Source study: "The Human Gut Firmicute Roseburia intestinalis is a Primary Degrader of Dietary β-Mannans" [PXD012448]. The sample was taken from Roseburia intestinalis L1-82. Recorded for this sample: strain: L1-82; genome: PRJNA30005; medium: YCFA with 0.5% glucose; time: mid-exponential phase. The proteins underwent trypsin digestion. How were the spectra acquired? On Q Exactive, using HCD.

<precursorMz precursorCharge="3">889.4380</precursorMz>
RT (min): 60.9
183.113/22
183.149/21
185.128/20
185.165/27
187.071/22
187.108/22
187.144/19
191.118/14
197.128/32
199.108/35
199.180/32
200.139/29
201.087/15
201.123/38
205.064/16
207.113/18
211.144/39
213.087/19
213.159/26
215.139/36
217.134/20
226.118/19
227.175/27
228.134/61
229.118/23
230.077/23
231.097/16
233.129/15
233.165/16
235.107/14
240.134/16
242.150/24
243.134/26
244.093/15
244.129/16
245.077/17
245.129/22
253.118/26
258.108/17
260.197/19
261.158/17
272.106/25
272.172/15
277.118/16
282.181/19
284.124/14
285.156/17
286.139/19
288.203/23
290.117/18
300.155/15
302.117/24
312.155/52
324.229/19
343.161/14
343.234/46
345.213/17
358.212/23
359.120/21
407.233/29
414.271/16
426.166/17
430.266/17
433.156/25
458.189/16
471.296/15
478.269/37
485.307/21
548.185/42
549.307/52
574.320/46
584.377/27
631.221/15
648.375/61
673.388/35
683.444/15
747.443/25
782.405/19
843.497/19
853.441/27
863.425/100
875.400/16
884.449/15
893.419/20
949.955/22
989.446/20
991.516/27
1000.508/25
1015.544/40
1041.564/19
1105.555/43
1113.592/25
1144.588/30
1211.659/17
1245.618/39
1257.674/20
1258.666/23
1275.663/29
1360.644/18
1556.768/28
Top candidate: ASMPGMM(+15.99)DTILNLGLNDEVVAAM(+15.99)IK, probability 50%; ASMPGM(+15.99)MDTILNLGLNDEVVAAM(+15.99)IK, probability 35%
Fragment assignments (top candidate): y6 = 648.38; y5 = 549.31; y3-CH4SO = 343.23; y10 = 1105.56; y23-H2O^2+ = 1245.62; y4 = 478.27; y3 = 407.23; y12 = 1275.66; y9 = 991.52; y6-CH4SO = 584.38; y7 = 747.44; b3-H2O = 272.11; y5-CH4SO = 485.31; y10-CH4SO = 1041.56; y2 = 260.20; b3 = 290.12; y12-CH4SO = 1211.66; y4-CH4SO = 414.27; y7-CH4SO = 683.44